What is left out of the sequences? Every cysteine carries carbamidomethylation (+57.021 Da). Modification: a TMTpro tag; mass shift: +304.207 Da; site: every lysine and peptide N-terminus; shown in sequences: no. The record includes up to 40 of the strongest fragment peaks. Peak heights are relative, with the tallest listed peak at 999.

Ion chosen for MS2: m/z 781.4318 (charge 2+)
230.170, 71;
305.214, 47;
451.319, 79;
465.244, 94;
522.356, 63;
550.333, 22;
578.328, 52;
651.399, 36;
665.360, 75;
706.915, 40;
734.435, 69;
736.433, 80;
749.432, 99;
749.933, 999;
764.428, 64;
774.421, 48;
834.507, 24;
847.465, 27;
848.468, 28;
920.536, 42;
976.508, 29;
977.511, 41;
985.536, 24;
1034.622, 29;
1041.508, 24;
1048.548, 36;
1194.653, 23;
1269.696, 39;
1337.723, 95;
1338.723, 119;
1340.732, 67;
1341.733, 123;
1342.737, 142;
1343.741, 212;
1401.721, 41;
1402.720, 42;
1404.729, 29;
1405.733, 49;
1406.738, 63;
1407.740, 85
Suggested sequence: CLSVM(ox)EAK, 0.90
Modified residues: oxidation on M5
Chemical formula: C54[13C]14H118N12[15N]4O20S2
Precursor error: -0.7 ppm
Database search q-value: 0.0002
From protein: Alanine--tRNA ligase, cytoplasmic (AARS1, P49588)
Protein positions: 773-780
Protein's organism: Homo sapiens
Precursor neutral mass: 1560.849 Da
Residues the ladder does not order: none
Ions assigned:
230.170, 71 (?);
305.214, 47 (cleaved tag);
451.319, 79 (y1);
465.244, 94 (b1);
522.356, 63 (y2);
550.333, 22 (a2);
578.328, 52 (b2);
651.399, 36 (y3);
665.360, 75 (b3);
706.915, 40 (?);
734.435, 69 (y4-CH4SO);
736.433, 80 (a4);
749.432, 99 (precursor-CH4SO 2+);
749.933, 999 (?);
764.428, 64 (b4);
774.421, 48 (?);
834.507, 24 (?);
847.465, 27 (b5-CH4SO);
848.468, 28 (b5-CH4SO M+1);
920.536, 42 (y6-CH4SO);
976.508, 29 (b6-CH4SO);
977.511, 41 (?);
985.536, 24 (?);
1034.622, 29 (?);
1041.508, 24 (?);
1048.548, 36 (?);
1194.653, 23 (?);
1269.696, 39 (?);
1337.723, 95 (?);
1338.723, 119 (?);
1340.732, 67 (?);
1341.733, 123 (?);
1342.737, 142 (?);
1343.741, 212 (?);
1401.721, 41 (?);
1402.720, 42 (?);
1404.729, 29 (?);
1405.733, 49 (?);
1406.738, 63 (?);
1407.740, 85 (?)

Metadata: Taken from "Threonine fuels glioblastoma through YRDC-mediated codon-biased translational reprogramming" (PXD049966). Taxon: Homo sapiens. Cleaved with trypsin. Mass spectrometer: Orbitrap Fusion Lumos. Fragmentation method: HCD.